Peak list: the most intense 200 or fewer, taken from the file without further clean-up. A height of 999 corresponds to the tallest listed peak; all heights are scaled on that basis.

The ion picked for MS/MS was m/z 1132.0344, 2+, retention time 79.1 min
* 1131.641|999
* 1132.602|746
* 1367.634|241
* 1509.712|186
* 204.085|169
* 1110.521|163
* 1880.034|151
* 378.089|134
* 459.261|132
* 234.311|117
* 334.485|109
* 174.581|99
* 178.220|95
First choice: TIGSTYMAASGLNASTYDQVGR, uncertain
Neutral mass: 2262.054 Da
Peak labels:
- 459.261: y4
- 1110.521: y10
- 1367.634: y13
- 1509.712: y15

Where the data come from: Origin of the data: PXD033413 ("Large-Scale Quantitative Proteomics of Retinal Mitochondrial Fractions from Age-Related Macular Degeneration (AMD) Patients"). The sample was taken from Homo sapiens. Experimental condition: material: retinal pigment epithelium, organelle-enriched fraction; clinical group: no AMD (Minnesota Grading System stage 1). Proteolytic enzyme: trypsin. Mass spectrometer used: Orbitrap Fusion Lumos.